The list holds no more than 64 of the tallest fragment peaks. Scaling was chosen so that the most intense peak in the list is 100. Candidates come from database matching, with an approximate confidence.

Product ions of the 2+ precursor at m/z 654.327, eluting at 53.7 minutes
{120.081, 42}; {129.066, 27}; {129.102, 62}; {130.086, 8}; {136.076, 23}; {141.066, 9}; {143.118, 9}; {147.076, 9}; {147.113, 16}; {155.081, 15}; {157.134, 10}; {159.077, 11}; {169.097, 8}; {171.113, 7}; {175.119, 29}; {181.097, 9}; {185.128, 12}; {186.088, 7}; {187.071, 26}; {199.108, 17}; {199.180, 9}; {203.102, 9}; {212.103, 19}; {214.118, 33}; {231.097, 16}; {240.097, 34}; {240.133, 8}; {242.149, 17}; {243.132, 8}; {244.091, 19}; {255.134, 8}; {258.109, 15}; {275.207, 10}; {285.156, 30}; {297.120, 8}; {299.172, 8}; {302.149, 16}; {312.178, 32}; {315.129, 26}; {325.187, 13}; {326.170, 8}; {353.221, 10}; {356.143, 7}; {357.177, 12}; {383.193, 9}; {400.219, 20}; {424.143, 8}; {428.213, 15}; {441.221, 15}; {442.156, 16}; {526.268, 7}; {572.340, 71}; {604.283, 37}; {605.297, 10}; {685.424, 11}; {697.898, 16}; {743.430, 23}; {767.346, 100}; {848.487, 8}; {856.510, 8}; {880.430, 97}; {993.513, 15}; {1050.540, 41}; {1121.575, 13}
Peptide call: ADAGLLYYEHR
Probability: 90%
Modifications: none
Formula: C59H86N16O18
Calculated monoisotopic mass: 1306.6306 Da
Share of listed intensity explained: 51%
Source protein: Manganese transport regulator (Ferpe_0372, H9UAG9)
Location: 50-60
Species: Fervidobacterium pennivorans
Termini: one end was not made by the enzyme
Stretches of unproven order: A1-D2
Annotated peaks: y1 = 175.119; y2 = 312.178; y3 = 441.221; y4 = 604.283; y5 = 767.346; y6 = 880.430; y7 = 993.513; y8 = 1050.540; y9 = 1121.575; b2 = 187.071; b3 = 258.109; b4 = 315.129; b5 = 428.213; b3-H2O = 240.097; b4-H2O = 297.120; a2 = 159.077; a5 = 400.219; int(AG) = 129.066; int(GL-CO) = 143.118; int(GL) = 171.113; int(AGL) = 242.149; int(DAG) = 244.091; int(DAGL) = 357.177; imm(Y) = 136.076

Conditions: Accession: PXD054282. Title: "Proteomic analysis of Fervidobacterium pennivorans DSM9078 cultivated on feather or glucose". organism=Fervidobacterium pennivorans DSM 9078. Digestion of the proteins employed trypsin. Mass spectrometer: Orbitrap Exploris 480.